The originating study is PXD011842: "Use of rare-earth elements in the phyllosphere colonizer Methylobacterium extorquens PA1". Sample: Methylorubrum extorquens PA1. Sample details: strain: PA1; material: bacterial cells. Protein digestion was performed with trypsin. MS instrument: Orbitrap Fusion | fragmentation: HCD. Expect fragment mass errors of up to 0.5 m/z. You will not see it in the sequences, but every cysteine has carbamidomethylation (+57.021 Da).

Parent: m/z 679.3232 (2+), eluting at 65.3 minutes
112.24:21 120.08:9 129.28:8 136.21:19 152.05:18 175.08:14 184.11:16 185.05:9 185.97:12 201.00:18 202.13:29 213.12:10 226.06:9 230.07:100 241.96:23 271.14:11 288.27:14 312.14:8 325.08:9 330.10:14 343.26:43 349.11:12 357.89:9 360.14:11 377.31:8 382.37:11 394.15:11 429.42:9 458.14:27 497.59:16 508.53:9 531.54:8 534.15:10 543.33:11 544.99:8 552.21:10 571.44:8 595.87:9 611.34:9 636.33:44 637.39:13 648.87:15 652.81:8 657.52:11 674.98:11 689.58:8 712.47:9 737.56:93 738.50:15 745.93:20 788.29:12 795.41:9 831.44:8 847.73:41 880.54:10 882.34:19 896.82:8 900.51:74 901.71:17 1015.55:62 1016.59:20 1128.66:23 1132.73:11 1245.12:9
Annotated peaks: 120.08 F immonium, 136.21 Y immonium, 175.08 y1, 202.13 a2, 213.12 b2-NH3, 230.07 b2, 271.14 y2-NH3, 288.27 y2, 325.08 b3-H2O, 343.26 b3, 458.14 b4, 508.53 y8++, 531.54 y4-H2O, 636.33 y5, 637.39 y5 isotope, 737.56 y6, 738.50 y6 isotope, 900.51 y7, 901.71 y7 isotope, 1015.55 y8, 1016.59 y8 isotope, 1128.66 y9
Match: NDLDYTSNFLR, high
Modifications: none; Precursor mass error: +0.6 ppm; Bonds covered: 7 of 10; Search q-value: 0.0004; Source protein: Citrate synthase (gltA, A0A1S1NWJ6); Residues: 190-200; Organism: Methylorubrum extorquens